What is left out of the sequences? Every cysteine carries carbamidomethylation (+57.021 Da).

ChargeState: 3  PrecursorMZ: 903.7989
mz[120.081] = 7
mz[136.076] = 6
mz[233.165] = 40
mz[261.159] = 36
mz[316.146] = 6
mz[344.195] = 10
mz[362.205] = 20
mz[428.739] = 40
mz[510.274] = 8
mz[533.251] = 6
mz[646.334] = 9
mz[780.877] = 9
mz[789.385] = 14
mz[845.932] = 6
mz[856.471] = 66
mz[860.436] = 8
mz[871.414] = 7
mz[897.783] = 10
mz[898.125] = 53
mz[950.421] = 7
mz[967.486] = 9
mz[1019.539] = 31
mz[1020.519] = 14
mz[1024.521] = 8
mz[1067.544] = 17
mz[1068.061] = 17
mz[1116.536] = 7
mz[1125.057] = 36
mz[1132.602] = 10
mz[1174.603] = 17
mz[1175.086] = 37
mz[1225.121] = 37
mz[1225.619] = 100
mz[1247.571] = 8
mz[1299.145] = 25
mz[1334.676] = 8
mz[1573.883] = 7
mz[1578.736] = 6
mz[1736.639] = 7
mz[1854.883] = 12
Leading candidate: IFTVDSLQDDLKSDIYPLICTPR (secure, 99%)
Molecular formula: C121H193N29O39S
Monoisotopic mass: 2708.3731 Da
Share of listed intensity explained: 78%
Bond coverage: 11 of 22
From protein: Pre-mRNA-splicing factor prp12 (prp12, Q9UTT2)
Position in protein: 782-804
Precursor neutral mass: 2708.375 Da
Annotated peaks:
mz[120.081] = 7 (Imm-F)
mz[136.076] = 6 (Imm-Y)
mz[233.165] = 40 (a2)
mz[261.159] = 36 (b2)
mz[316.146] = 6 (n/a)
mz[344.195] = 10 (b3-H2O)
mz[362.205] = 20 (b3)
mz[428.739] = 40 (y7(2+))
mz[510.274] = 8 (y8(2+))
mz[533.251] = 6 (y4)
mz[646.334] = 9 (y5)
mz[780.877] = 9 (b14-NH3(2+))
mz[789.385] = 14 (b14(2+))
mz[845.932] = 6 (b15(2+))
mz[856.471] = 66 (y7)
mz[860.436] = 8 (n/a)
mz[871.414] = 7 (n/a)
mz[897.783] = 10 (precursor-H2O(3+))
mz[898.125] = 53 (precursor-NH3(3+))
mz[950.421] = 7 (n/a)
mz[967.486] = 9 (y16(2+))
mz[1019.539] = 31 (y8)
mz[1020.519] = 14 (n/a)
mz[1024.521] = 8 (n/a)
mz[1067.544] = 17 (y18(2+))
mz[1068.061] = 17 (n/a)
mz[1116.536] = 7 (b10-H2O)
mz[1125.057] = 36 (y19(2+))
mz[1132.602] = 10 (y9)
mz[1174.603] = 17 (y20(2+))
mz[1175.086] = 37 (n/a)
mz[1225.121] = 37 (y21(2+))
mz[1225.619] = 100 (y21(2+) iso1)
mz[1247.571] = 8 (n/a)
mz[1299.145] = 25 (n/a)
mz[1334.676] = 8 (y11)
mz[1573.883] = 7 (n/a)
mz[1578.736] = 6 (n/a)
mz[1736.639] = 7 (n/a)
mz[1854.883] = 12 (n/a)

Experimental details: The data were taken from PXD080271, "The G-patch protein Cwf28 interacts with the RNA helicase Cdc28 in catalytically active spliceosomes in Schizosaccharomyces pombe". Origin (species): Schizosaccharomyces pombe. Sample conditions: strain: h- cwf28-TAP::KanMX4; genotype: Cwf28 C-terminally TAP-tagged; material: tandem affinity purification eluate from cells; treatment: bait: Cwf28-TAP; medium: YE + 5S, 32 °C; extract: tandem affinity purification, tryptic digest. Proteins were proteolysed with trypsin. Measured on LTQ Orbitrap Elite (HCD).